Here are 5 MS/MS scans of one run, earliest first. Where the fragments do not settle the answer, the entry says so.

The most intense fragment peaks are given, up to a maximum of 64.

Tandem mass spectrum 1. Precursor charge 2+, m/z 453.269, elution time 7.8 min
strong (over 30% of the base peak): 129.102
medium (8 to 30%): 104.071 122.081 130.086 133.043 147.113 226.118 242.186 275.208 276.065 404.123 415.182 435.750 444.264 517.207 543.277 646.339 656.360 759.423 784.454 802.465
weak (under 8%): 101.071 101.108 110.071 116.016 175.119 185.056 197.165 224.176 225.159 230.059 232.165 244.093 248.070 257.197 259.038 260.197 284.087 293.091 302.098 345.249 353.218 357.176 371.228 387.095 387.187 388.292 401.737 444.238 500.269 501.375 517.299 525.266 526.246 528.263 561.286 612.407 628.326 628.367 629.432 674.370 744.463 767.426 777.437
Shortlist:
1) KSVTTEIK | 45%
Peak identities: y1+ 147.11; y2+ 260.20; y7+ 777.44; b5+ 517.30; b6+ 646.34; b7+ 759.42; y1-H2O+ 129.10; y1-NH3+ 130.09; y2-H2O+ 242.19; y3-H2O+ 371.23; b5-NH3+ 500.27; b6-H2O+ 628.33; a1+ 101.11; p-H2O++ 444.26

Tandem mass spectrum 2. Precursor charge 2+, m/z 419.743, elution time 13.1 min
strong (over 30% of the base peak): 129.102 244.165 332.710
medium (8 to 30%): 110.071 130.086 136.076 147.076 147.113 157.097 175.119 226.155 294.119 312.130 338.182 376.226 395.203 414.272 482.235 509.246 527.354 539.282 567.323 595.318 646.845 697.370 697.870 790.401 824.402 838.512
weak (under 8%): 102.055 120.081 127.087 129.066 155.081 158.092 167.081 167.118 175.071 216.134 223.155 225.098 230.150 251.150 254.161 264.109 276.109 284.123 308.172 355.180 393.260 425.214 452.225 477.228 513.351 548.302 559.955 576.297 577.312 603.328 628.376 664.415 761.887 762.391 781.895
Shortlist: not identified

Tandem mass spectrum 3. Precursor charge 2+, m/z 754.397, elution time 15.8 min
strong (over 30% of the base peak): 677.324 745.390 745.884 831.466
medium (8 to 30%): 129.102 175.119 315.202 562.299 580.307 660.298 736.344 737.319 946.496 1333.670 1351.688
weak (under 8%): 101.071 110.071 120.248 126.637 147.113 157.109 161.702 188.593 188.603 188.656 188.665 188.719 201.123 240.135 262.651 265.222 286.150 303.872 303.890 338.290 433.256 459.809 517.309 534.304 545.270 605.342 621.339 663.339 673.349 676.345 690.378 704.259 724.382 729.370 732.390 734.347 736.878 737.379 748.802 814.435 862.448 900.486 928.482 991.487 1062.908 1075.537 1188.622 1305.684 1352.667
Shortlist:
1) RYLESLGEEQRK | 85%
Calculated mass: 1506.7791 Da; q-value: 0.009; Organism: Homo sapiens
Peak identities: y1+ 147.11; y8+ 946.50; y9+ 1075.54; y10+ 1188.62; y11+ 1351.69; y11++ 676.35; b3+ 433.26; b4+ 562.30; y1-H2O+ 129.10; y8-H2O+ 928.48; y11-H2O+ 1333.67; b4-NH3+ 545.27; a4+ 534.30; p-H2O++ 745.39; p-NH3++ 745.88; Q immonium 101.07

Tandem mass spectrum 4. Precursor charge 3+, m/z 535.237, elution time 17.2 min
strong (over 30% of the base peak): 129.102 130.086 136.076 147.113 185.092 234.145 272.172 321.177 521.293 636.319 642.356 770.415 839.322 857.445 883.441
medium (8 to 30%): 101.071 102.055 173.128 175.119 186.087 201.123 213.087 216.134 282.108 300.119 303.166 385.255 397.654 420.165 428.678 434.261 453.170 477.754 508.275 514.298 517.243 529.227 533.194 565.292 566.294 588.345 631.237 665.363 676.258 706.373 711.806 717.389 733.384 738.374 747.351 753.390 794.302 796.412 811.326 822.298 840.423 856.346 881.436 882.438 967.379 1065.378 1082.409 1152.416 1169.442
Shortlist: unknown

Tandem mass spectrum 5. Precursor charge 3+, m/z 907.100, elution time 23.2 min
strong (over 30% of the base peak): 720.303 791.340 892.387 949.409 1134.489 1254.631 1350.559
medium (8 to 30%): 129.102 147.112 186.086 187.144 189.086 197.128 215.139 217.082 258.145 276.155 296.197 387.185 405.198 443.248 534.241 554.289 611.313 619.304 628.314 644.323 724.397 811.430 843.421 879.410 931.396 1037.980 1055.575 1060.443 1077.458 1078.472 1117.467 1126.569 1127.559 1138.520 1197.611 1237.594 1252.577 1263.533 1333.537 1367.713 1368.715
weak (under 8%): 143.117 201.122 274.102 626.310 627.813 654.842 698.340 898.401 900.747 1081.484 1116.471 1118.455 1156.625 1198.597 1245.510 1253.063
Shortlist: no confident match

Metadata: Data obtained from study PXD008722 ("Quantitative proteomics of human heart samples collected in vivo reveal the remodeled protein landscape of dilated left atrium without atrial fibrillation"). Sample: Homo sapiens. Conditions of this sample: material: right atrium biopsy; clinical group: mitral valve regurgitation; fraction: 7. The proteins had been digested by trypsin. MS instrument: Q Exactive | fragmentation: HCD.